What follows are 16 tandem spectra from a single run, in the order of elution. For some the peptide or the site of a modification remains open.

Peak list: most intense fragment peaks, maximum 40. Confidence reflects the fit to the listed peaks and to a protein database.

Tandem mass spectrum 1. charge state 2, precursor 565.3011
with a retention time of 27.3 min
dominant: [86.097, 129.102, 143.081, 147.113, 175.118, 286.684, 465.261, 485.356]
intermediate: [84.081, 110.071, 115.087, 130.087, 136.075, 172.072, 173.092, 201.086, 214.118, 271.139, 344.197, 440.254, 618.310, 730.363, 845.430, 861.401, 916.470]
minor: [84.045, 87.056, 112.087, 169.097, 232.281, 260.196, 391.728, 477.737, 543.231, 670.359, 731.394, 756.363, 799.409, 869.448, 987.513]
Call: AAAEAAAEAKAR [60%]; alternatively another sequence or form [40%]
Measured neutral mass: 1128.588 Da
Peak identities:
m/z 143.081: b2
m/z 175.118: y1
m/z 84.081: Imm-K-NH3
m/z 115.087: a2
m/z 214.118: b3
m/z 916.470: y9
m/z 987.513: y10
m/z 84.045: Imm-E-H2O
m/z 112.087: Imm-R-NH3
m/z 756.363: b9

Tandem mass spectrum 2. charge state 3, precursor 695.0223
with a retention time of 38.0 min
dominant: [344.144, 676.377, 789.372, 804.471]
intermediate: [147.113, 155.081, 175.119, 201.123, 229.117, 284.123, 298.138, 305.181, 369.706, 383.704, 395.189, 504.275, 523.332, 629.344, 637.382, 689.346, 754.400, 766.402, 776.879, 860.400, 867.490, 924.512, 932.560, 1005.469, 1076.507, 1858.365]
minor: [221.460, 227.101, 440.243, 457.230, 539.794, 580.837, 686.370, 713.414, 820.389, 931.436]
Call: MREIVHIQAGQCGNQIGTK [90%]
Elemental formula: C86H147N29O27S2
Calculated monoisotopic mass: 2082.0463 Da
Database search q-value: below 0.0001
Measured neutral mass: 2082.045 Da
Peak identities:
m/z 383.704: b6++
m/z 504.275: b8++
m/z 766.402: b6
m/z 629.344: b5
m/z 201.123: y4-NH3++
m/z 305.181: y3
m/z 1076.507: y11
m/z 689.346: p-NH3+++
m/z 1005.469: y10
m/z 147.113: y1
m/z 440.243: b7++
m/z 539.794: b9++
m/z 820.389: y8
m/z 931.436: y9-NH3
Further peaks fit a co-eluting peptide: DLDLKKPIYQR, charge 2, m/z 694.90; its peaks: y1 175.119, b2 229.117, b3 344.144, b4 457.230, y5 676.377, b6 713.414, y6 804.471, y7 932.560

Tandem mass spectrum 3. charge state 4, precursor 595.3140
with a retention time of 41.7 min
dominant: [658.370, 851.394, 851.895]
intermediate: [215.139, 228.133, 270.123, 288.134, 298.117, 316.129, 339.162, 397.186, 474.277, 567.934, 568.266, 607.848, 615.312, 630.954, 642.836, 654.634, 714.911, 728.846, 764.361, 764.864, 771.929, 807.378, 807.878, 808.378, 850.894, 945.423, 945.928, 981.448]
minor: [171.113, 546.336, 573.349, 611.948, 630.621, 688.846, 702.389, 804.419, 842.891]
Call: RAQLAHYNFQFVVGQKEQSK [60%]; alternatively another sequence or form [40%]
Measured neutral mass: 2377.227 Da
Peak identities:
m/z 615.312: b10++
m/z 688.846: b11++
m/z 804.419: y7

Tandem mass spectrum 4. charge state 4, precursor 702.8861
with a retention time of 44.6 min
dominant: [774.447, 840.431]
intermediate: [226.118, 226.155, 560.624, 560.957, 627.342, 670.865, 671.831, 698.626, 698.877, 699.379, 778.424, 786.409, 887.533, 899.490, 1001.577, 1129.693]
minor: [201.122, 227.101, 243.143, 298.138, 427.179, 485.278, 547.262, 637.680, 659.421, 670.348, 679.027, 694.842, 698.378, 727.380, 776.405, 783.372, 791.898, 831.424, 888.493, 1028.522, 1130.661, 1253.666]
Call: LLRIYDLNKPEAEPKEISGHTSGIK [99%]
Elemental formula: C125H206N34O39
Calculated monoisotopic mass: 2807.5181 Da
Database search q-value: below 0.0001
Measured neutral mass: 2807.515 Da
Peak identities:
m/z 840.431: y16++
m/z 774.447: b6
m/z 1001.577: b8
m/z 786.409: y8
m/z 887.533: b7
m/z 627.342: y12++
m/z 226.155: internal-KP
m/z 899.490: y9
m/z 699.379: y7
m/z 698.626: p-NH3++++
m/z 778.424: b13++
m/z 560.957: y16+++ isotope
m/z 698.877: p-NH3++++ isotope
m/z 560.624: y16+++
m/z 427.179: internal-PEAE
m/z 1028.522: y10
m/z 227.101: internal-PE
m/z 1253.666: y12
m/z 727.380: y14++
m/z 698.378: p-H2O++++
m/z 243.143: internal-NK
m/z 659.421: b5
m/z 298.138: internal-PEA
m/z 201.122: internal-IS
m/z 831.424: y16-H2O++
m/z 791.898: y15++
m/z 679.027: y19+++

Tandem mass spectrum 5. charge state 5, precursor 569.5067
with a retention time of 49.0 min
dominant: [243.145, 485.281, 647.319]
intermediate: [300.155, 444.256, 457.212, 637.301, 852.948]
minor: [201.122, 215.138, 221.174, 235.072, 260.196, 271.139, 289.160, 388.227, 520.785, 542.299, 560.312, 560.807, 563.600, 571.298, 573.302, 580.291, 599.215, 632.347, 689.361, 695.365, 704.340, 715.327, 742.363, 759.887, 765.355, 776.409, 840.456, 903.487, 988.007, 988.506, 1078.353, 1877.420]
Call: RGDQLLSVNGVSVEGEHHEKAVELLK [90%]
Elemental formula: C122H203N37O41
Calculated monoisotopic mass: 2842.4937 Da
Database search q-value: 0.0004
Measured neutral mass: 2842.497 Da
Peak identities:
m/z 457.212: b4
m/z 852.948: y15++
m/z 759.887: y13++
m/z 988.506: y18++ isotope
m/z 695.365: y12++
m/z 988.007: y18++
m/z 260.196: y2
m/z 520.785: b10++

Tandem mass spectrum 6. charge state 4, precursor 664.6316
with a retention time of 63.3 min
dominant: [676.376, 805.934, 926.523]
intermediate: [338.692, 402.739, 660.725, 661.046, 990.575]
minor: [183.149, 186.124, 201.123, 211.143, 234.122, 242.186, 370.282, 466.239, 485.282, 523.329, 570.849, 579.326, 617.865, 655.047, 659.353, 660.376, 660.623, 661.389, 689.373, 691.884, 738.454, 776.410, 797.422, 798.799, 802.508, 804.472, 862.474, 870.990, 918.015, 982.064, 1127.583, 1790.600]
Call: NFDLRPGVIVRDLDLKKPIYQR [90%]
Elemental formula: C121H199N35O32
Calculated monoisotopic mass: 2654.5020 Da
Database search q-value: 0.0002
Measured neutral mass: 2654.497 Da
Peak identities:
m/z 676.376: y5
m/z 805.934: b14++
m/z 926.523: b16++
m/z 338.692: y5++
m/z 990.575: b17++
m/z 402.739: y6++
m/z 466.239: y3
m/z 523.329: y8++
m/z 862.474: b15++
m/z 804.472: y6
m/z 659.353: y5-NH3
m/z 183.149: internal-PI-CO
m/z 579.326: y4
m/z 660.376: p-NH3++++
m/z 234.122: a2
m/z 242.186: internal-LK
m/z 798.799: y20+++
m/z 211.143: internal-PI
m/z 370.282: internal-LKK
m/z 691.884: b12++
m/z 797.422: b14-NH3++
m/z 918.015: b16-NH3++
m/z 982.064: b17-NH3++
m/z 660.623: p-NH3++++ isotope

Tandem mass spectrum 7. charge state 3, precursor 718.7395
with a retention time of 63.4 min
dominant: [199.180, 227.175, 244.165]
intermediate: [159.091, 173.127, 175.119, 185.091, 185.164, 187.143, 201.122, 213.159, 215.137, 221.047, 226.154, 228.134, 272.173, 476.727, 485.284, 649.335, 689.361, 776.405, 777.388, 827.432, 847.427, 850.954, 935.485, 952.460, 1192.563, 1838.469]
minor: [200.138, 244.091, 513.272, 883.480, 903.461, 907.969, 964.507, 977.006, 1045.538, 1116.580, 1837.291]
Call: IIINPSSSLLASQDETKLPK [90%]
Elemental formula: C95H164N24O32
Calculated monoisotopic mass: 2153.1943 Da
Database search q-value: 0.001
Measured neutral mass: 2153.197 Da
Peak identities:
m/z 244.165: y2
m/z 199.180: a2
m/z 227.175: b2
m/z 850.954: y16++
m/z 226.154: y2-H2O
m/z 964.507: y18++
m/z 1116.580: y10
m/z 1045.538: y9
m/z 907.969: y17++

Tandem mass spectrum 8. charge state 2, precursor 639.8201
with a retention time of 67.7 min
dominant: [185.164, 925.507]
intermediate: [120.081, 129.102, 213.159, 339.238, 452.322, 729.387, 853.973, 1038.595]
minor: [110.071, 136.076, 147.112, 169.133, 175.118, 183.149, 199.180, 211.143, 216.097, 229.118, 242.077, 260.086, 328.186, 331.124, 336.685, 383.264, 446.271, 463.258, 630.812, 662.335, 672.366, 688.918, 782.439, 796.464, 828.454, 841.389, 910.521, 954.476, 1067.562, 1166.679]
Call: QGFGNLPICMAK [60%]; alternatively another sequence or form [40%]
Measured neutral mass: 1277.626 Da
Peak identities:
m/z 129.102: y1-H2O
m/z 120.081: Imm-F
m/z 662.335: y6
m/z 147.112: y1
m/z 630.812: p-H2O++
Further peaks fit a co-eluting peptide: VLDSGAPIKIPVGPETLGR, charge 3, m/z 640.37; its peaks: y1 175.118, b2 213.159, b3 328.186, y4 446.271, y6 672.366, y7 729.387, y8 828.454, y9 925.507, y10 1038.595

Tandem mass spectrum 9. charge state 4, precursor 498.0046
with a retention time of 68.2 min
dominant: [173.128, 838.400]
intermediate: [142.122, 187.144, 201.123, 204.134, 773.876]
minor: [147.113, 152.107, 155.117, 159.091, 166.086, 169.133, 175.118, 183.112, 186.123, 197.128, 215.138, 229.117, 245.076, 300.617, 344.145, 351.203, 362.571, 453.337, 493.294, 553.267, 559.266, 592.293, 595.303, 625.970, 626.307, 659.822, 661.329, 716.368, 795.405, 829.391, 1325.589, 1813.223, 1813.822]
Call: LTVEDLEKERDFYFGK [99%]
Elemental formula: C91H137N21O29
Calculated monoisotopic mass: 1987.9891 Da
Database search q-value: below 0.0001
Measured neutral mass: 1987.989 Da
Peak identities:
m/z 173.128: internal-TV-CO
m/z 838.400: y13++
m/z 201.123: internal-TV
m/z 773.876: y12++
m/z 187.144: a2
m/z 204.134: y2
m/z 351.203: y3
m/z 183.112: internal-TV-H2O
m/z 716.368: y11++
m/z 829.391: y13-H2O++
m/z 215.138: b2
m/z 592.293: y14+++
m/z 147.113: y1
m/z 229.117: internal-VE
m/z 595.303: y9++
m/z 659.822: y10++
m/z 626.307: y15+++ isotope
m/z 559.266: y13+++
m/z 186.123: y2-H2O
m/z 197.128: b2-H2O
m/z 245.076: internal-ED
m/z 661.329: y5
m/z 625.970: y15+++
m/z 344.145: internal-VED

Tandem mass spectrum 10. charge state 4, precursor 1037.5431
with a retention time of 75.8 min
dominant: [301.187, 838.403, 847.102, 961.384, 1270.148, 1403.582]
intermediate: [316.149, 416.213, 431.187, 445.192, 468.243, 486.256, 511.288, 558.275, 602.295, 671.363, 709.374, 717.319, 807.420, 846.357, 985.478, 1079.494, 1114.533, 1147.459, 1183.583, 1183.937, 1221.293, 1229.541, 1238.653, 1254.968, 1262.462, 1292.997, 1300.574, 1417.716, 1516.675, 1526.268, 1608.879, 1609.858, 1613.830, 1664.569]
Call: DGVLTLANNVTPAKDVPPLSETEATPVPIKDM[Oxidation]EIAQTQK [60%]; alternatively another sequence or form [40%]
Measured neutral mass: 4146.143 Da
Peak identities:
m/z 847.102: y23+++
m/z 1270.148: y23++
m/z 1608.879: b16
m/z 558.275: y5-NH3
m/z 1254.968: y35+++
m/z 468.243: b5-H2O
m/z 709.374: y12++
m/z 1183.583: y33+++
m/z 1221.293: y34+++
m/z 807.420: y14++
m/z 1417.716: y12
m/z 486.256: b5
m/z 1613.830: y14
m/z 1079.494: y9
m/z 671.363: y6-NH3
Further peaks fit a co-eluting peptide: NTNTPNNWDTAFGHPQAYQGPATGDDDDWDEDWDGPK, charge 4, m/z 1037.67; its peaks: y3 301.187, y4 416.213, b4 431.187, y6 717.319, y7 846.357, y8 961.384, y9 1147.459

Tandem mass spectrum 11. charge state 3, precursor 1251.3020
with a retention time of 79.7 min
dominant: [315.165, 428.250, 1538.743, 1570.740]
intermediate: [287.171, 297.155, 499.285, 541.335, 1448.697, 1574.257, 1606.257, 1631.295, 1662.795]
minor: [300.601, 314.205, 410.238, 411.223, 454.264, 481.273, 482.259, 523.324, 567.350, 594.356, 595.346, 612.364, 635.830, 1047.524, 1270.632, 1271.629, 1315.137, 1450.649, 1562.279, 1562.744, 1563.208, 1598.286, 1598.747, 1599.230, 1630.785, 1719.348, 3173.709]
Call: NSLLIAPM[Oxidation]PTASTAQILGNNESIEPYTSNIYTRR [60%]; alternatively another sequence or form [40%]
Measured neutral mass: 3750.884 Da
Peak identities:
m/z 315.165: b3
m/z 1570.740: y28++
m/z 1538.743: y28-CH4SO++
m/z 428.250: b4
m/z 1606.257: y29++
m/z 1448.697: y26++
m/z 541.335: b5
m/z 287.171: a3
m/z 297.155: b3-H2O
m/z 1662.795: y30++
m/z 411.223: b4-NH3
m/z 612.364: b6
m/z 595.346: b6-NH3
m/z 1271.629: y10 isotope
m/z 410.238: b4-H2O
m/z 1270.632: y10
m/z 314.205: internal-SLL
m/z 1562.279: y28-NH3++
m/z 635.830: y10++
m/z 1719.348: y31++
m/z 523.324: b5-H2O
m/z 594.356: b6-H2O

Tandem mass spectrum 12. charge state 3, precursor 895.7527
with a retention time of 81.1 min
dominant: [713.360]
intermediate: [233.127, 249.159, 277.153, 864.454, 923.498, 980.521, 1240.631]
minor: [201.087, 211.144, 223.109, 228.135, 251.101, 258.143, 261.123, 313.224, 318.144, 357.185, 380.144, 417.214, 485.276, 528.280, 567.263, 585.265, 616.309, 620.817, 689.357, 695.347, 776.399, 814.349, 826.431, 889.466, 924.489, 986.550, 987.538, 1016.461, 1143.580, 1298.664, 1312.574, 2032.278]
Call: YLYSASM[Oxidation]LAAENDPYGPLPPGWEK [90%]
Elemental formula: C124H177N27O38S
Calculated monoisotopic mass: 2684.2469 Da
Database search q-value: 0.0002
Measured neutral mass: 2684.236 Da
Peak identities:
m/z 713.360: y6
m/z 980.521: y9
m/z 923.498: y8
m/z 1240.631: y11
m/z 233.127: internal-PY-CO
m/z 249.159: a2
m/z 277.153: b2
m/z 616.309: y5
m/z 620.817: y11++
m/z 318.144: internal-PYG
m/z 357.185: y6++
m/z 261.123: internal-PY
m/z 1143.580: y10
m/z 695.347: y6-H2O
m/z 251.101: internal-YS
m/z 528.280: internal-PYGPL
m/z 258.143: y2-H2O
m/z 201.087: internal-AE
m/z 1312.574: b12-H2O
m/z 826.431: y7
m/z 1016.461: b9
m/z 211.144: internal-PL
m/z 223.109: y3-NH3++
m/z 814.349: b7-H2O

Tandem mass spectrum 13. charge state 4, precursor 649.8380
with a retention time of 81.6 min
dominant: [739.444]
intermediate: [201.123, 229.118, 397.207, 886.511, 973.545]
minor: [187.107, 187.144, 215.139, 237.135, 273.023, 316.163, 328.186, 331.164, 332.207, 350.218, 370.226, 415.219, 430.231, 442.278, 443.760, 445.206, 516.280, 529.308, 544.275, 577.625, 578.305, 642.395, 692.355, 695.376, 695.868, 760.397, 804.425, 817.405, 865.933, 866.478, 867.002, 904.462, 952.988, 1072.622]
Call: HVIPMNPNTDDLFKAVGDGIVLCK [90%]
Elemental formula: C115H186N30O34S2
Calculated monoisotopic mass: 2595.3189 Da
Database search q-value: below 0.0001
Measured neutral mass: 2595.323 Da
Peak identities:
m/z 350.218: b3
m/z 578.305: b5
m/z 804.425: y8
m/z 237.135: b2
m/z 692.355: b6
m/z 332.207: b3-H2O
m/z 904.462: y17++
m/z 952.988: y18++
m/z 817.405: b23+++

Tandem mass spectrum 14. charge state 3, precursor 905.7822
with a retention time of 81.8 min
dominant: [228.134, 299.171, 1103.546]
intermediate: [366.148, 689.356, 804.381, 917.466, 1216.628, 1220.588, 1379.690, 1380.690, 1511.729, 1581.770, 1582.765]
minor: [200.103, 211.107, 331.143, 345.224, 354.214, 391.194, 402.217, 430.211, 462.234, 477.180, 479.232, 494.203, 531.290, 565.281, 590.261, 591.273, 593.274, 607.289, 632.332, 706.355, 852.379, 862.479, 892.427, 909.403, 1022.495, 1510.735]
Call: GVFEVKSTNGDTFLGGEDFDQALLR [60%]; alternatively another sequence or form [40%]
Measured neutral mass: 2714.325 Da
Peak identities:
m/z 1582.765: y14 isotope
m/z 1581.770: y14
m/z 1220.588: y11
m/z 862.479: y7
Further peaks fit a co-eluting peptide: VQAMYIWIDGTGEGLR, charge 2, m/z 904.95; its peaks: b2 228.134, b3 299.171, y3 345.224, b4 430.211, y5 531.290, b5 593.274, y6 632.332, y7 689.356, b6 706.355, y8 804.381, y9 917.466, y10 1103.546, y11 1216.628, y12 1379.690, y13 1510.735

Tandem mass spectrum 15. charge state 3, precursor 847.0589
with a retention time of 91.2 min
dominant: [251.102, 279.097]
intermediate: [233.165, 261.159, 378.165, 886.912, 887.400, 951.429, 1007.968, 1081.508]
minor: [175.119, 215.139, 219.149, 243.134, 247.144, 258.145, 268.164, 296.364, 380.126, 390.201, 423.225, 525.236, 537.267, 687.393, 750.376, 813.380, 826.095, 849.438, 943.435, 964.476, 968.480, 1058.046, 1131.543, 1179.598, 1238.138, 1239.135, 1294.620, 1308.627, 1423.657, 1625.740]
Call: DYVFIEFCVEDSKDVNVNFEK [99%]
Elemental formula: C115H167N25O38S
Calculated monoisotopic mass: 2538.1625 Da
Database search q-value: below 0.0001
Measured neutral mass: 2538.155 Da
Peak identities:
m/z 251.102: a2
m/z 279.097: b2
m/z 378.165: b3
m/z 1081.508: y18++
m/z 951.429: y16++
m/z 261.159: internal-FI
m/z 1007.968: y17++
m/z 233.165: internal-FI-CO
m/z 886.912: y15++
m/z 964.476: y8
m/z 537.267: y4
m/z 247.144: internal-VF
m/z 1294.620: y11
m/z 750.376: y6
m/z 219.149: internal-VF-CO
m/z 813.380: y14++
m/z 1423.657: y12
m/z 1179.598: y10
m/z 243.134: internal-IE
m/z 390.201: internal-FIE
m/z 423.225: y3
m/z 525.236: b4
m/z 849.438: y7
m/z 1625.740: y14
m/z 943.435: b16-H2O++
m/z 380.126: internal-EFC
m/z 215.139: internal-IE-CO
m/z 258.145: y2-H2O

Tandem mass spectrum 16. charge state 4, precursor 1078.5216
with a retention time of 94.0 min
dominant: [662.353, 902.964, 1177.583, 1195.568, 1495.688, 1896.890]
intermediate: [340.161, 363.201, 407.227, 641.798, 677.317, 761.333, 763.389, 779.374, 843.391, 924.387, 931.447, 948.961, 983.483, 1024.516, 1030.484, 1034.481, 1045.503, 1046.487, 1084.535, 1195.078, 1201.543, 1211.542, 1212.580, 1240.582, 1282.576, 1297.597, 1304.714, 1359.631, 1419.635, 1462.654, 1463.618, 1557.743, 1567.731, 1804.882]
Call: IGYNPDTVAFVPISGWNGDNM[Oxidation]LEPSANMPWFKGWKVTR [60%]; alternatively another sequence or form [40%]
Measured neutral mass: 4310.057 Da
Peak identities:
m/z 902.964: y15++
m/z 1177.583: b11
m/z 1045.503: y27+++
m/z 1567.731: y27++
m/z 931.447: b9
m/z 761.333: b7
m/z 1304.714: y10
m/z 1240.582: y21++
m/z 843.391: b8-NH3
m/z 1804.882: y15
m/z 1462.654: y25++
m/z 1297.597: y22++

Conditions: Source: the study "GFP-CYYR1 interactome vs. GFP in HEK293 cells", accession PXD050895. Species: Homo sapiens. Conditions of this sample: strain: HEK293; material: cell lysate; extract: GFP-Trap affinity pull-down. Digestion: trypsin. Which instrument and fragmentation? Q Exactive HF-X and HCD.